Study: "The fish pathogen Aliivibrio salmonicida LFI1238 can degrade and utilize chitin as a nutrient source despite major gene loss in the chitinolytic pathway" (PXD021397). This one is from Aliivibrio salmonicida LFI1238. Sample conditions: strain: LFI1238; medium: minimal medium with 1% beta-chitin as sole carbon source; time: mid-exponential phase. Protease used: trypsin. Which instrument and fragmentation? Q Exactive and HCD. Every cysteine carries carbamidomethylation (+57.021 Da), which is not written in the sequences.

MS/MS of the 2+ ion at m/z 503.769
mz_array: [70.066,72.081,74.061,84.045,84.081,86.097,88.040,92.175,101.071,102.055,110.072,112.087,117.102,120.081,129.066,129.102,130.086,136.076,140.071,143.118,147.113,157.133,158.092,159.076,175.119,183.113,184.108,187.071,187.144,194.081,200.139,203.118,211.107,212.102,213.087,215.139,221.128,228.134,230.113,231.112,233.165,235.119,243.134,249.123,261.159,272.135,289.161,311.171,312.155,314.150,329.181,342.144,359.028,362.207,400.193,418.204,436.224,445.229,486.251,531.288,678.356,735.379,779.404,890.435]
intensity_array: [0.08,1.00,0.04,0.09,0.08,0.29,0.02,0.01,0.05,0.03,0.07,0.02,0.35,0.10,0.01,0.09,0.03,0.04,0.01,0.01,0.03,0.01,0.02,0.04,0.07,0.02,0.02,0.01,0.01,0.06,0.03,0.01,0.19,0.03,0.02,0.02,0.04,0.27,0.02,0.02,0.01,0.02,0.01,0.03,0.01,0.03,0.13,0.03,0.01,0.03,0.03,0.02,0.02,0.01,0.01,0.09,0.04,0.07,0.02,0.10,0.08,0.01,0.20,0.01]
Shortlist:
* VQTFLENR, probability 99%
PTMs: none
Monoisotopic mass: 1005.5243 Da
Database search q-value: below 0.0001
Source protein: Iron-binding protein IscA (iscA, B6EGX7)
Measured neutral mass: 1005.523 Da
Fragment matches: 72.081 is imm(V), 86.097 is imm(L/I), 228.134 is b2, 779.404 is y6, 211.107 is b2-NH3, 289.161 is y2, 120.081 is imm(F), 531.288 is y4, 418.204 is y3, 84.045 is imm(E-H2O), 678.356 is y5, 175.119 is y1, 445.229 is y7-H2O²⁺, 101.071 is imm(Q), 221.128 is TF-CO internal, 74.061 is imm(T), 200.139 is a2, 272.135 is y2-NH3, 102.055 is imm(E), 212.102 is QT-H2O internal, 329.181 is b3, 249.123 is TF internal, 311.171 is b3-H2O, 112.087 is imm(R-NH3), 158.092 is y1-NH3, 231.112 is TF-H2O internal, 215.139 is LE-CO internal, 230.113 is QT internal, 312.155 is b3-NH3, 233.165 is FL-CO internal, 243.134 is LE internal, 400.193 is y3-H2O, 890.435 is y7-NH3, 362.207 is TFL internal, 261.159 is FL internal